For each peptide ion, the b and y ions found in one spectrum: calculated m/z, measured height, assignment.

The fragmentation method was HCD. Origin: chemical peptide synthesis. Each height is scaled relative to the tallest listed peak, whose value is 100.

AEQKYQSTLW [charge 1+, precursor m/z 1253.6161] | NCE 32
201.087	19	b2
329.146	57	b3
457.241	34	b4
620.304	100	b5
748.362	61	b6
835.394	20	b7
925.478	19	y7
936.442	26	b8
1049.526	26	b9

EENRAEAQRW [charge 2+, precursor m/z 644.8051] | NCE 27
205.097	5	y1
259.092	3	b2
361.198	3	y2
515.763	100	y8^2+
529.237	6	b4
542.760	49	b9^2+
560.294	26	y4
580.284	32	y9^2+
689.337	10	y5
729.316	26	b6
760.374	14	y6
800.353	6	b7
928.412	10	b8

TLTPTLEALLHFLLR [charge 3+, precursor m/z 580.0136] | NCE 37
175.119	53	y1
215.139	100	b2
288.203	11	y2
343.211	39	y5^2+
401.287	9	y3
491.813	8	y8^2+
548.355	53	y4
556.335	7	y9^2+
612.877	11	y10^2+
663.401	26	y11^2+
685.414	69	y5
711.927	13	y12^2+
798.498	67	y6
911.583	45	y7
982.620	54	y8
1111.662	68	y9
1224.746	30	y10
1325.794	10	y11

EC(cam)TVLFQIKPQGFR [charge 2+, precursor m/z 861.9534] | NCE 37
175.119	12	y1
290.081	26	b2
322.187	1	y2
379.209	8	y3
391.128	31	b3
490.197	10	b4
507.267	4	y4
560.817	7	y9^2+
603.281	5	b5
604.320	100	y5
617.359	4	y10^2+
717.417	1	y12^2+
732.415	51	y6
750.349	1	b6
797.432	1	y13^2+
845.499	49	y7
973.558	60	y8
1120.626	98	y9
1233.710	69	y10
1332.779	13	y11
1433.826	9	y12

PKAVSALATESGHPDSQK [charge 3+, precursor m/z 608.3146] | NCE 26
147.113	13	y1
226.155	28	b2
297.192	12	b3
356.175	4	y6^2+
362.203	3	y3
396.261	5	b4
543.247	4	y10^2+
574.283	18	y5
578.765	6	y11^2+
625.330	12	b13^2+
714.342	26	y14^2+
731.370	12	b15^2+
763.876	18	y15^2+
768.363	11	y7
799.394	100	y16^2+
855.396	6	y8
863.442	14	y17^2+
984.438	5	y9

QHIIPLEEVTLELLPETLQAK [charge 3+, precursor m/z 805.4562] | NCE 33
147.113	6	y1
218.150	4	y2
266.125	4	b2
346.208	5	y3
379.209	6	b3
393.721	12	y7^2+
480.761	13	b8^2+
492.293	14	b4
530.295	11	b9^2+
560.340	9	y5
580.819	14	b10^2+
637.361	4	b11^2+
689.383	3	y6
701.882	12	b12^2+
786.436	100	y7
831.472	9	b7
899.520	21	y8
960.515	16	b8
1012.604	12	y9
1059.583	12	b9
1141.646	15	y10
1160.631	5	b10
1254.730	5	y11
1402.758	7	b12